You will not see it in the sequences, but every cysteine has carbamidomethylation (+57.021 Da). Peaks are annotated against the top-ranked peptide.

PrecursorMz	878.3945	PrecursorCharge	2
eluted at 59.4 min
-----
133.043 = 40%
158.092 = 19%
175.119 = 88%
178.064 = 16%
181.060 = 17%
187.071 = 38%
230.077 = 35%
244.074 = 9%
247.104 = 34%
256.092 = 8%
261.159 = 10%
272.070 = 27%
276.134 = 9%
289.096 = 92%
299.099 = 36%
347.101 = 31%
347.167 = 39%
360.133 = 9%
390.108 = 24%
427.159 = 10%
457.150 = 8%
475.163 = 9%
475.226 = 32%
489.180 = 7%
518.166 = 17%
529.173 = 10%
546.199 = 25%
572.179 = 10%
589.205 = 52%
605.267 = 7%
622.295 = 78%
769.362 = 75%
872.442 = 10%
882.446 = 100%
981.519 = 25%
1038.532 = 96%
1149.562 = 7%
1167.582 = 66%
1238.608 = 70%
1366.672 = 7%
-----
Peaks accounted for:
- y1 +R, 175.119
- y3 +GD, 347.167
- y4 +Q, 475.226
- y5 +F, 622.295
- y6 +F, 769.362
- y7 +L, 882.446
- y8 +V, 981.519
- y9 +G, 1038.532
- y10 +E, 1167.582
- y11 +A, 1238.608
- y12 +Q, 1366.672
- b2 +[+43.0058]-GE, 230.077
- b3 +C, 390.108
- b4 +Q, 518.166
- b5 +A, 589.205
- y1-NH3, 158.092
- y5-NH3, 605.267
- y10-H2O, 1149.562
- b5-NH3, 572.179
- internal EG, 187.071
- internal LF, 261.159
- internal FQ, 276.134
- internal CQ, 289.096
- internal CQA, 360.133
- imm. C(cam), 133.043
Proposed peptide: [+43.0058]-GECQAEGVLFFQGDR
Match confidence: 85%
PTMs: carbamylation on the N-terminus; Formula: C74H110N22O26S; Calculated monoisotopic mass: 1754.7682 Da; Share of listed intensity explained: 80%; Backbone bonds with an ion: 12 of 14; Source protein: Hemopexin (HPX, P02790); Residues: 152-166; Neutral mass: 1754.774 Da; Residues whose order the peaks leave open: G1-E2, G13-D14

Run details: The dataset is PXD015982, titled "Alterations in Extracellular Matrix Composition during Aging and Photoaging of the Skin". The sample derives from Homo sapiens. Experimental condition: material: skin, inner arm (sun-protected); extract: cellular fraction (NaCl/CHAPS). Peptides were produced with trypsin as the protease. The instrument in this experiment was LTQ Orbitrap Velos.